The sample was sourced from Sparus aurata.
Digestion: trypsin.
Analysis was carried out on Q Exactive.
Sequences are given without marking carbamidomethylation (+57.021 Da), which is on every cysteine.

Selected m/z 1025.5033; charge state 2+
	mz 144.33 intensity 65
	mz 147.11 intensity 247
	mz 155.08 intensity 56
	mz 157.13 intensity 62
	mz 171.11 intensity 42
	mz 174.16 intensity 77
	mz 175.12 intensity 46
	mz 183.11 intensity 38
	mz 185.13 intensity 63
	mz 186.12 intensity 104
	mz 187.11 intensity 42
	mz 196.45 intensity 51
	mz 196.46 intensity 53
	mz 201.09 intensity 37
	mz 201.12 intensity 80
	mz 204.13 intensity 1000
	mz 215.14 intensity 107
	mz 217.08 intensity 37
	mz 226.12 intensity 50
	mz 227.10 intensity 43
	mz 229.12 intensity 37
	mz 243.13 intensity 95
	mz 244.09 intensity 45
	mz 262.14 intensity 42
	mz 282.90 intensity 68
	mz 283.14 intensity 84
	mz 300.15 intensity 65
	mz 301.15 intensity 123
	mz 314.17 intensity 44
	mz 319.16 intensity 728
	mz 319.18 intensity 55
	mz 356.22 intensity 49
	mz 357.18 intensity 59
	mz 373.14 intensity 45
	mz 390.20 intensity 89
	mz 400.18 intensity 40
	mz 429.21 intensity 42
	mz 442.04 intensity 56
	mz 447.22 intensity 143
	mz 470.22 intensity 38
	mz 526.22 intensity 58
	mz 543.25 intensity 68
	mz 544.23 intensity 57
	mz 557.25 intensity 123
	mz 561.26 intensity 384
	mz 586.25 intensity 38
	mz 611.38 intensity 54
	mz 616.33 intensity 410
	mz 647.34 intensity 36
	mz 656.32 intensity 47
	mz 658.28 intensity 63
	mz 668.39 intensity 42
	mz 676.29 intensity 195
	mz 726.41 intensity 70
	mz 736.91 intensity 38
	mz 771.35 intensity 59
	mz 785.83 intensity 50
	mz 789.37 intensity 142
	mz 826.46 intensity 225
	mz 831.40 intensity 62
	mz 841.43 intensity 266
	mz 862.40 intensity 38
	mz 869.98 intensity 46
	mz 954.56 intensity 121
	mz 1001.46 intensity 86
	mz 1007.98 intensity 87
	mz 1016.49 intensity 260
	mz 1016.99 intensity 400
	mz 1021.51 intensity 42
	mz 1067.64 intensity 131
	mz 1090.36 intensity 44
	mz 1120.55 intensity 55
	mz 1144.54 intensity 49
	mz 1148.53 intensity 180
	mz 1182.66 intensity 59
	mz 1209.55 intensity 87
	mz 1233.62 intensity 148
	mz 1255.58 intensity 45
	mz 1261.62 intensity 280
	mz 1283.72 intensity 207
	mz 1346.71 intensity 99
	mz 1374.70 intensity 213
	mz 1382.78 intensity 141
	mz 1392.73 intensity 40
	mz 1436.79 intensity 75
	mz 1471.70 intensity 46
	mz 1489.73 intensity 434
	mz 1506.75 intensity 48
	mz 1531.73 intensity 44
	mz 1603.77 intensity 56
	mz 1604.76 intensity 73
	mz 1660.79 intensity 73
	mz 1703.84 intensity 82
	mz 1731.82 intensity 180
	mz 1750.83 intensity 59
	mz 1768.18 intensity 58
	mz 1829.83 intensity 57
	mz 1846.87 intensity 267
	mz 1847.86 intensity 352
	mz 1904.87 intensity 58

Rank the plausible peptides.
1. ELLVRDDCFILDNGAN[+0.9840]GK, almost certain, 99%

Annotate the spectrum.
| m/z | ion |
|---|---|
| 204.13 | y2 |
| 319.16 | y3 |
| 1489.73 | b12 |
| 1016.99 | precursor-NH3^2 |
| 561.26 | y6 |
| 1261.62 | b10 |
| 1846.87 | b16 |
| 841.43 | b7 |
| 1016.49 | precursor-H2O^2 |
| 147.11 | y1 |
| 1374.70 | b11 |
| 676.29 | y7 |
| 1731.82 | b15 |
| 1148.53 | b9 |
| 1233.62 | a10 |
| 447.22 | y5 |
| 789.37 | y8 |
| 301.15 | y3-H2O |
| 215.14 | a2 |
| 186.12 | y2-H2O |
| 1346.71 | a11 |
| 243.13 | b2 |
| 390.20 | y4 |
| 1209.55 | y11 |
| 1001.46 | b8 |
| 1703.84 | a15 |
| 201.12 | internal LD-CO |
| 1604.76 | b13+i |
| 1660.79 | b14 |
| 726.41 | b6 |
| 658.28 | y7-H2O |
| 771.35 | y8-H2O |
| 544.23 | y6-NH3 |
| 1829.83 | b16-NH3 |
| 1603.77 | b13 |
| 1120.55 | a9 |
| 611.38 | b5 |
| 356.22 | b3 |
| 244.09 | internal GAN[+0.9840] |
| 187.11 | y2-NH3 |
| 400.18 | internal LDNG |
| 229.12 | internal LD |

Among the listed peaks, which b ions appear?
b2, b3, b5, b6, b7, b8, b9, b10, b11, b12, b13, b14, b15 and b16.

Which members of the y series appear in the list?
y1, y2, y3, y4, y5, y6, y7, y8 and y11.

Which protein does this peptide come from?
Macrophage-capping protein (CAPG, A0A671VU84), residues 287 to 304.